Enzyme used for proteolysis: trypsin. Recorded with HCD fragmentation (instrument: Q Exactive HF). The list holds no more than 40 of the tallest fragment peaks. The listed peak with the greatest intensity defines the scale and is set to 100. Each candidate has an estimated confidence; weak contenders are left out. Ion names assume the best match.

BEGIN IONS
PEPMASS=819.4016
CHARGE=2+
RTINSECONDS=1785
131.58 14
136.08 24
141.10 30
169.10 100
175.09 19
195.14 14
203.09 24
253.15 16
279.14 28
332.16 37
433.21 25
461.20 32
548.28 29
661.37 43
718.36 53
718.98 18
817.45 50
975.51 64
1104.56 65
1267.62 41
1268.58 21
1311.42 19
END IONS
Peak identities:
| m/z | ion |
|---|---|
| 136.08 | imm(Y) |
| 141.10 | internal-AP-CO |
| 169.10 | internal-AP |
| 175.09 | a2 |
| 203.09 | b2 |
| 332.16 | internal-PAY |
| 461.20 | internal-PAYE |
| 548.28 | y6 |
| 661.37 | y7 |
| 718.36 | y15^2 |
| 817.45 | y9 |
| 975.51 | y11 |
| 1104.56 | y12 |
| 1267.62 | y13 |
Potential peptides: {"MAPAYEGTGVIAGSASR": 0.90}
PTMs: none
Formula: C69H112N20O24S
Calculated mass: 1636.7879 Da
Precursor error: +0.5 ppm
Cleavages seen: 7 of 16
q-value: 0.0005
Termini: one end was not made by the enzyme
Residues whose order the peaks leave open: M1-A2, P3-A4, G7-T8, G9-V10, A12-R17